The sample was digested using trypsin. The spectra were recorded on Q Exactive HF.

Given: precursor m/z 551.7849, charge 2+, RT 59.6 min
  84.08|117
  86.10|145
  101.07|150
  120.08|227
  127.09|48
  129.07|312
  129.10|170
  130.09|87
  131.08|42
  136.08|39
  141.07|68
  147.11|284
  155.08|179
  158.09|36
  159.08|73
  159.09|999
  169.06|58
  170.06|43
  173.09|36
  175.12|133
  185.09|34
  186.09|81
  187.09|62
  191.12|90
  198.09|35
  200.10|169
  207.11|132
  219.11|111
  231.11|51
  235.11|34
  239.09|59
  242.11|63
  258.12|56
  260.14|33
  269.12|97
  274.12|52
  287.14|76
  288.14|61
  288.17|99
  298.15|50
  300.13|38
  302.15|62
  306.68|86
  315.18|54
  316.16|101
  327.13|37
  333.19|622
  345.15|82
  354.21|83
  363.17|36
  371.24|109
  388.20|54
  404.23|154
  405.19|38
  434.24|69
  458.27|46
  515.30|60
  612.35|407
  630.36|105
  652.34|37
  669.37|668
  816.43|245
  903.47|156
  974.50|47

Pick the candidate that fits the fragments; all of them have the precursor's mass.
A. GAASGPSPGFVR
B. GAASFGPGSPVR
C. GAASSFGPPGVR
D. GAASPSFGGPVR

Option B: GAASFGPGSPVR.

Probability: 99%
Fragment matches:
101.07  a2
120.08  immonium F
129.07  b2
158.09  y1-NH3
175.12  y1
200.10  b3
242.11  int. PGS
269.12  b4-H2O
287.14  b4
302.15  int. FGP
306.68  y6^2
354.21  y3-NH3
363.17  int. ASFG
371.24  y3
458.27  y4
515.30  y5
612.35  y6
652.34  y7-NH3
669.37  y7
816.43  y8
903.47  y9
974.50  y10